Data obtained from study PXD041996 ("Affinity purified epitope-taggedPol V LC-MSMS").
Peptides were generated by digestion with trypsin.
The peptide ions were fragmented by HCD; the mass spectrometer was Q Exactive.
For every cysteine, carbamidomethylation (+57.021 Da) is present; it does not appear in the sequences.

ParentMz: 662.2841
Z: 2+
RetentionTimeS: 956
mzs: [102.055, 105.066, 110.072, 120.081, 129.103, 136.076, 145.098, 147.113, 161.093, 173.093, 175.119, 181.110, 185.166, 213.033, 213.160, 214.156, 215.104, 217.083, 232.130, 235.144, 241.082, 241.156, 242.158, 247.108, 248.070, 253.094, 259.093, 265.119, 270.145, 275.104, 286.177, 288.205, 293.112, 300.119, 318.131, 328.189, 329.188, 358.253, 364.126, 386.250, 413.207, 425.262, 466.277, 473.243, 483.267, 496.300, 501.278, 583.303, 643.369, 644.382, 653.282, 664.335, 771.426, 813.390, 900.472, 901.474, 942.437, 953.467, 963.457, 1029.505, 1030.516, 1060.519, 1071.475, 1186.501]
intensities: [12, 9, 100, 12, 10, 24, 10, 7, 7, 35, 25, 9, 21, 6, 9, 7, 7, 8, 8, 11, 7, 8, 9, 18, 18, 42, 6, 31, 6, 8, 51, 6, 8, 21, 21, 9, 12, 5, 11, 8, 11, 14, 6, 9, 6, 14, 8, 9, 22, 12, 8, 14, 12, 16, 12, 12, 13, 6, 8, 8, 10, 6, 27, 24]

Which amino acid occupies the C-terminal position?
Arginine (R).

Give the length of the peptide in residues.
Residue count: 10.

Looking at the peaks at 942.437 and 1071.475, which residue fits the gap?
Gap of 129.038 observed, consistent with residue mass 129.043 for glutamate (E).

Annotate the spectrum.
imm. H at 110.072 | b2+ at 253.094 | y8+ at 1071.475 | y1+ at 175.119 | y9+ at 1186.501 | y6+ at 813.390 | y7+ at 942.437 | imm. F at 120.081 | imm. E at 102.055 | b3-H2O+ at 364.126 | y4+ at 583.303 | parent-H2O++ at 653.282

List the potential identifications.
{"HDEETENFFR": 0.99}